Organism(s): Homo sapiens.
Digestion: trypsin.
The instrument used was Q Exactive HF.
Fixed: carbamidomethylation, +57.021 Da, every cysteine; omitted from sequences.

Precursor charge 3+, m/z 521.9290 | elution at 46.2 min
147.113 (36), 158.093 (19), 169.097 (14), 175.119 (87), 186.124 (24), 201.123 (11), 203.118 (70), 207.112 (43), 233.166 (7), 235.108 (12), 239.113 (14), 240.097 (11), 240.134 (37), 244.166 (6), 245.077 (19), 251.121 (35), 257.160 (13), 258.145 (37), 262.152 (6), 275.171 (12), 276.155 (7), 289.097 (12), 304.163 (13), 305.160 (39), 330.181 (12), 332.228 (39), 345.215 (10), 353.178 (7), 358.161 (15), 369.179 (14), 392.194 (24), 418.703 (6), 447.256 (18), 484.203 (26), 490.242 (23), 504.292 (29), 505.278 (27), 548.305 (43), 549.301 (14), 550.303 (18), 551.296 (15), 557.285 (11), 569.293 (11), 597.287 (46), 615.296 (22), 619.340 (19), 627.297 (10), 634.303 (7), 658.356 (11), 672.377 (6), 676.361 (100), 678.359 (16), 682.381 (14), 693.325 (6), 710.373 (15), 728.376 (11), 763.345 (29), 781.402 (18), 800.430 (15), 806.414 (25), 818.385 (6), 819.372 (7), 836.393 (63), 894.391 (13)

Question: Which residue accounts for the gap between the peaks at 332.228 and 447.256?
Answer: The gap amounts to 115.028; the matching residue is aspartate (D) at residue mass 115.027.

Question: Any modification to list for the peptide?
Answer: Modifications to report: none.

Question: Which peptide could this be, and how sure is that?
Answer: {"EKEDLLCGATDGKK": "99%"}

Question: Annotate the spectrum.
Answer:
y1	147.113
y3	332.228
y4	447.256
y5	548.305
y6	619.340
y7	676.361
y8	836.393
y8 2+	418.703
b2	258.145
b5	615.296
b6	728.376
y7-H2O	658.356
y8-H2O	818.385
y8-NH3	819.372
b2-H2O	240.134
b3-H2O	369.179
b4-H2O	484.203
b5-H2O	597.287
b6-H2O	710.373
int. CGA	289.097
int. EDL	358.161

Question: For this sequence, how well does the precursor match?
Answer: The error is +2.6 ppm relative to the theoretical m/z of 521.9276.

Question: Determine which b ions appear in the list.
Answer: b2, b5 and b6.